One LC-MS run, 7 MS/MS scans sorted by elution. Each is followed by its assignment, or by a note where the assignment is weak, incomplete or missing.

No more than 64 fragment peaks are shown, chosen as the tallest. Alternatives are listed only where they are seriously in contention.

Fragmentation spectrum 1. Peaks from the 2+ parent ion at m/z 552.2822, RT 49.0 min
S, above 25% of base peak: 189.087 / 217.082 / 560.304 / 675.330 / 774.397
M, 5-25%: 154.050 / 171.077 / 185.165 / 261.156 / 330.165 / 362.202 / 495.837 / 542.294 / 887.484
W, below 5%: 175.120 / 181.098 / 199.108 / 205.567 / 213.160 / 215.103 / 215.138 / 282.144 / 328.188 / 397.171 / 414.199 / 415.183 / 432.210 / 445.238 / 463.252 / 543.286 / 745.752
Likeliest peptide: SEIVDPTTNK
Estimated probability: 99%
Alternatives: none
Modifications: none
Share of listed intensity explained: 89%
Matched peaks: int(PT-H2O) 181.098 | int(IV-CO) 185.165 | a2 189.087 | int(PT) 199.108 | int(IV) 213.160 | int(VD) 215.103 | b2 217.082 | y2 261.156 | int(IVD) 328.188 | b3 330.165 | y3 362.202 | int(PTTN) 414.199 | int(DPTT) 415.183 | y4-H2O 445.238 | y4 463.252 | y5-H2O 542.294 | y5 560.304 | y6 675.330 | y7 774.397 | y8 887.484

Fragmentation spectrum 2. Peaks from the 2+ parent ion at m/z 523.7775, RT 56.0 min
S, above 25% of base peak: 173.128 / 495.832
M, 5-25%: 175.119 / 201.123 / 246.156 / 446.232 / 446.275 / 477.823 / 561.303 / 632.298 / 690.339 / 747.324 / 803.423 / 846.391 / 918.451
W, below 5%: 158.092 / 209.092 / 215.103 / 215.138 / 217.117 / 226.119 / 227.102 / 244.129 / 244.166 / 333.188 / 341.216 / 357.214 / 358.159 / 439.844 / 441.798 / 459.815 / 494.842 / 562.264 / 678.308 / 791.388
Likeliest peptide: KDLED[+14.0157]LGSR
Estimated probability: 20%
Alternatives: KDLEDLGSR[+14.0157] (15%); other (65%)
Positional isomers that this scan does not fully resolve.
Matched peaks under the best match: y1-NH3 158.092 | y1 175.119 | b2-H2O 226.119 | b2-NH3 227.102 | b2 244.129 | b3 357.214 | y5 561.303 | y6 690.339 | y7 803.423 | y8 918.451

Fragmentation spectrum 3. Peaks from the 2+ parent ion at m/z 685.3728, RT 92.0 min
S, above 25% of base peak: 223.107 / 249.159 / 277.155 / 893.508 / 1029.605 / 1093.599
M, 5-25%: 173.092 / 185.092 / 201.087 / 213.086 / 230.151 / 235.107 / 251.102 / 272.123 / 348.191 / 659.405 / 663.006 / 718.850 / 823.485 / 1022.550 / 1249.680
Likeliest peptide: IYAEAVLSM[+15.9949]TKK
Estimated probability: 70%
Alternatives: other (30%)
Matched peaks: int(AE-CO) 173.092 | int(AE) 201.087 | int(TK) 230.151 | int(YA) 235.107 | a2 249.159 | int(AEA) 272.123 | b2 277.155 | b3 348.191 | y6-CH4SO 659.405 | y8 893.508 | y9 1022.550 | y10 1093.599

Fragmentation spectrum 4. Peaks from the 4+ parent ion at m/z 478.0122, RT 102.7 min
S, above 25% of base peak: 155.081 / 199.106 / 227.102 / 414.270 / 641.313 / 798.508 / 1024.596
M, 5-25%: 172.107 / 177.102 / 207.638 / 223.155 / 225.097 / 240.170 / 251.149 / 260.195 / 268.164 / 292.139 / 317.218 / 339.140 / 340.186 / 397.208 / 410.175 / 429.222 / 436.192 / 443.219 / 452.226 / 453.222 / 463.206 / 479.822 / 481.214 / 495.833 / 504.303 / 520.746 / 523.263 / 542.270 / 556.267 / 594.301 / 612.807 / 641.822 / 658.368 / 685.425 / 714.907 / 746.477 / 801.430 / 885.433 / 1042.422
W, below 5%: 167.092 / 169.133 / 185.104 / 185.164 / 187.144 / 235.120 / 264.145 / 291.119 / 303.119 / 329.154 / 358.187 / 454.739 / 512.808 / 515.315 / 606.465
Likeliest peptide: unassigned

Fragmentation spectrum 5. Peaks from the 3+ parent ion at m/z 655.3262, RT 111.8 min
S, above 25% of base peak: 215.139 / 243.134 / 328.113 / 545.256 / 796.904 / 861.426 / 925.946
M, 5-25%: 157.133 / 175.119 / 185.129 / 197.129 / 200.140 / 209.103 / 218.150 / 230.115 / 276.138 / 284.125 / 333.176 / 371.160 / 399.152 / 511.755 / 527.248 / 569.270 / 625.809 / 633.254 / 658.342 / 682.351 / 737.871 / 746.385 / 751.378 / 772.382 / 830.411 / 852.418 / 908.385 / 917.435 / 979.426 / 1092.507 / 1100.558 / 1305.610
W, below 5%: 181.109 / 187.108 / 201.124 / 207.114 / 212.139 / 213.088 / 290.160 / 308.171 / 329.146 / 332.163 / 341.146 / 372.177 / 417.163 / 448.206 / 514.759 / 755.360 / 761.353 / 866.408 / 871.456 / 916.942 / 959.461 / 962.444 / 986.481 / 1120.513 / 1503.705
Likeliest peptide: LEETQLLDRDC[+71.0371]TTLSR
Estimated probability: 35%
Alternatives: other (65%)
Matched peaks: y1 175.119 | int(LS) 201.124 | a2 215.139 | int(TQ) 230.115 | b2 243.134 | b3 372.177 | y8^2+ 511.755 | y9^2+ 569.270 | y10^2+ 625.809 | y11^2+ 682.351 | y12-NH3^2+ 737.871 | y12^2+ 746.385 | y6 751.378 | y13^2+ 796.904 | y14-H2O^2+ 852.418 | y14^2+ 861.426 | y7 866.408 | y15-H2O^2+ 916.942 | y15-NH3^2+ 917.435 | y15^2+ 925.946 | y9-NH3 1120.513

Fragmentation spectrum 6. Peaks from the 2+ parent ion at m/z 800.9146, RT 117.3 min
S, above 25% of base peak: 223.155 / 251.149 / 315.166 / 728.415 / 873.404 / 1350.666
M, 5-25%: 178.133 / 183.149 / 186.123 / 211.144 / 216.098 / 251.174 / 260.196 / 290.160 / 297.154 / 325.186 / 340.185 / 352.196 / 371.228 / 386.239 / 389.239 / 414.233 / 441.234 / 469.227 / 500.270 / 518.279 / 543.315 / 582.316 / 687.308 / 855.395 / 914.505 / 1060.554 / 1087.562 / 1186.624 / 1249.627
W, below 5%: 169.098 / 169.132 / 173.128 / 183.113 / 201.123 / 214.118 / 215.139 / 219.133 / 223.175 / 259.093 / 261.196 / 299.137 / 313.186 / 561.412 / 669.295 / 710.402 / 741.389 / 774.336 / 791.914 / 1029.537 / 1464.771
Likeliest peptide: HLTGYDSVPIEEIK
Estimated probability: 99%
Alternatives: none
Modifications: none
Share of listed intensity explained: 67%
Matched peaks: int(PI-CO) 183.149 | int(PI) 211.144 | int(LT) 215.139 | a2 223.155 | b2 251.149 | int(EE) 259.093 | y2 260.196 | int(PIE) 340.185 | b3 352.196 | y3-H2O 371.228 | y3 389.239 | int(PIEE) 469.227 | y4-H2O 500.270 | y4 518.279 | b6-H2O 669.295 | b6 687.308 | y6-H2O 710.402 | y6 728.415 | b7 774.336 | parent-H2O^2+ 791.914 | b8-H2O 855.395 | b8 873.404 | y8 914.505 | y9 1029.537 | y11 1249.627 | y12 1350.666

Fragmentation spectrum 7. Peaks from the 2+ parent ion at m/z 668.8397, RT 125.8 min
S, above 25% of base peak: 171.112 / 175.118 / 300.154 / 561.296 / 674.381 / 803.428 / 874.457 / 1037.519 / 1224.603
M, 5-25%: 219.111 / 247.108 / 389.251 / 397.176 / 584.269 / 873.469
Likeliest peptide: not identified

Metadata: Conditions of this sample: organism: Trichodesmium; material: colonies of mixed morphology; setting: open ocean surface, subtropical Atlantic; extract: SDS protein extract, tryptic digest. The protein sample was treated with trypsin for digestion. Instrument = Q Exactive HF.